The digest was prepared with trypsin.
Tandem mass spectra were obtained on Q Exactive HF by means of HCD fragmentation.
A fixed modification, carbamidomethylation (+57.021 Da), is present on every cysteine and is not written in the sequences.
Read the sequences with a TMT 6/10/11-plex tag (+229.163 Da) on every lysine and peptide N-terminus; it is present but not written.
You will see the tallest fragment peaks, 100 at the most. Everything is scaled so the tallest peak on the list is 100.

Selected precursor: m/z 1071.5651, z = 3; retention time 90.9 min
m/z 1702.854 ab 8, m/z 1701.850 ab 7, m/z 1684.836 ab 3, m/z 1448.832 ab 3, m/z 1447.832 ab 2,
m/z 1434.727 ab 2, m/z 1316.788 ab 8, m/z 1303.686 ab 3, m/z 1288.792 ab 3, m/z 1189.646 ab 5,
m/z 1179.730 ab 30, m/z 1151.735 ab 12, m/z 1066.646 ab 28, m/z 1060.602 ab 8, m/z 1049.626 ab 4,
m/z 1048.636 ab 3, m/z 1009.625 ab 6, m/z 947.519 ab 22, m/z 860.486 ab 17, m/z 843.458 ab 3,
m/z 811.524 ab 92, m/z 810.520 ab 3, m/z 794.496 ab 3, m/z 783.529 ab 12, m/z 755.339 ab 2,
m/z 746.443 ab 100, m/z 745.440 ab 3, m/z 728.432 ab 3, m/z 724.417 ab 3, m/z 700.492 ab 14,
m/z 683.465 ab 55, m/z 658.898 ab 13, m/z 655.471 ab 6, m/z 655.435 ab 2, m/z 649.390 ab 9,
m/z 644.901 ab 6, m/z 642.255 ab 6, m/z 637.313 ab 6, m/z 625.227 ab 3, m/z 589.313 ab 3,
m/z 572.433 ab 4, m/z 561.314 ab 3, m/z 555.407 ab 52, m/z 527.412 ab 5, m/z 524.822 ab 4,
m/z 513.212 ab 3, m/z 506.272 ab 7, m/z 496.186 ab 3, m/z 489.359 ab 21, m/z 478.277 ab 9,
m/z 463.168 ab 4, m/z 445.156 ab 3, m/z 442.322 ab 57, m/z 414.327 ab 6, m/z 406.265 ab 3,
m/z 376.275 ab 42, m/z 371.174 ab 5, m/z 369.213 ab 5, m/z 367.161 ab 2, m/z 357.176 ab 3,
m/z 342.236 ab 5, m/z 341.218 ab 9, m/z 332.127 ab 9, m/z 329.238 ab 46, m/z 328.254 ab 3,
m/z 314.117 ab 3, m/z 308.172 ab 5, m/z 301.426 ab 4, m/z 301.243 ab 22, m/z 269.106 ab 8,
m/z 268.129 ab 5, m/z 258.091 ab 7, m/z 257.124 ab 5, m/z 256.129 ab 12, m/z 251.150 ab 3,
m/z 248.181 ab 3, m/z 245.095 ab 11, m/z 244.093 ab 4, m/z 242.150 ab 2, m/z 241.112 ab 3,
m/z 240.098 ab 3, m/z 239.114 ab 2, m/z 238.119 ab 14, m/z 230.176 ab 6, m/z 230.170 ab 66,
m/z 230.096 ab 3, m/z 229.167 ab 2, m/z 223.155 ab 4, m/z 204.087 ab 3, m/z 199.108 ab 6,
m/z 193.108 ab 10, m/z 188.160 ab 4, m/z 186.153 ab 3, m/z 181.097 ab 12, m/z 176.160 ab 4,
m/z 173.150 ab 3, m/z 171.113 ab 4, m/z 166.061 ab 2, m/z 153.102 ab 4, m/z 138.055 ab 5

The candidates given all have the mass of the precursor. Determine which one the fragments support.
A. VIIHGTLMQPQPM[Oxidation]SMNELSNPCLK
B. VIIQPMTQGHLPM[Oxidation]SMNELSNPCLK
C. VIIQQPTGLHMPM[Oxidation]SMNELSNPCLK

Chosen: C (VIIQQPTGLHMPM[Oxidation]SMNELSNPCLK). Matched b and y ions per candidate: 15 for A, 16 for B and 22 for C.

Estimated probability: 90%
Other candidates: VIIQQPTGLHMPMSM[Oxidation]NELSNPCLK	10%
Interpreted peaks, assuming the first: 171.11 internal-GL, 181.10 internal-PT-H2O, 199.11 internal-PT, 223.16 internal-LH-CO, 230.10 internal-PC-CO, 230.17 cleaved tag, 238.12 internal-PTG-H2O, 241.11 internal-HM-CO, 242.15 internal-IQ, 244.09 internal-NE, 245.10 internal-PM[Oxidation], 251.15 internal-LH, 256.13 internal-PTG, 257.12 internal-QQ, 258.09 internal-PC, 269.11 internal-HM, 301.24 a1, 308.17 internal-GLH, 314.12 internal-PM[Oxidation]S-H2O, 329.24 b1, 332.13 internal-PM[Oxidation]S, 357.18 internal-NEL, 369.21 internal-PTGL, 371.17 internal-PCL, 376.28 y1, 414.33 a2, 442.32 b2, 463.17 internal-MPM[Oxidation]S, 489.36 y2, 506.27 internal-PTGLH, 527.41 a3, 555.41 b3, 637.31 internal-PTGLHM, 649.39 y3, 655.47 a4, 658.90 b10++, 683.47 b4, 724.42 b11++, 728.43 y4-H2O, 746.44 y4, 783.53 a5, 794.50 b5-NH3, 811.52 b5, 843.46 y5-NH3, 860.49 y5, 947.52 y6, 1009.63 b7, 1048.64 b8-H2O, 1049.63 b8-NH3, 1060.60 y7, 1066.65 b8, 1151.74 a9, 1179.73 b9, 1189.65 y8, 1288.79 a10, 1303.69 y9, 1316.79 b10, 1434.73 y10, 1447.83 b11, 1448.83 b11 M+1, 1701.85 y13-CH4SO, 1702.85 y13-CH4SO M+1